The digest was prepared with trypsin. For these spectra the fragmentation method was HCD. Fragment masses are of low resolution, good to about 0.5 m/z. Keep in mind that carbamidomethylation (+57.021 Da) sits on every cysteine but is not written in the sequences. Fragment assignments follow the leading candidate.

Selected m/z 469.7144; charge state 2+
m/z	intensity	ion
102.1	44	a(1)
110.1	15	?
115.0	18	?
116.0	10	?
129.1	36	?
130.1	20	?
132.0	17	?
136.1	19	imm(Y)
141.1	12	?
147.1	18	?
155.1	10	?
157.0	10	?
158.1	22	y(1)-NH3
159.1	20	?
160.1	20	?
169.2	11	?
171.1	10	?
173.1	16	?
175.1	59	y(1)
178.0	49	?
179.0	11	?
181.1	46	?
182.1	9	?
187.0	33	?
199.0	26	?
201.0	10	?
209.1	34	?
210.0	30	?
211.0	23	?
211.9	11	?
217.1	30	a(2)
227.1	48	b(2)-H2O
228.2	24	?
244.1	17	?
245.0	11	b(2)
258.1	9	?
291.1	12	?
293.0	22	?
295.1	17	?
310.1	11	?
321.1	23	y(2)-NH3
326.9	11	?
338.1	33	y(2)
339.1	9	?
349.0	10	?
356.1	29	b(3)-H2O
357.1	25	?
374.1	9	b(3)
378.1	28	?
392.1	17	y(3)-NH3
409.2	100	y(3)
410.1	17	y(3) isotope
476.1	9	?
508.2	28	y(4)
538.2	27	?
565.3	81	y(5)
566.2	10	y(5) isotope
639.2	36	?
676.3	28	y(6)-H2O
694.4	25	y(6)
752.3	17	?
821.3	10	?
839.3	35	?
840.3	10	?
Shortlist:
* EDEGVAYR - 99%
Mods: none; Formula: C39H59N11O16; Calculated monoisotopic mass: 937.4141 Da; Precursor error: +0.1 ppm; Share of listed intensity explained: 42%; Measured neutral mass: 937.414 Da; Order taken from the database: E1-D2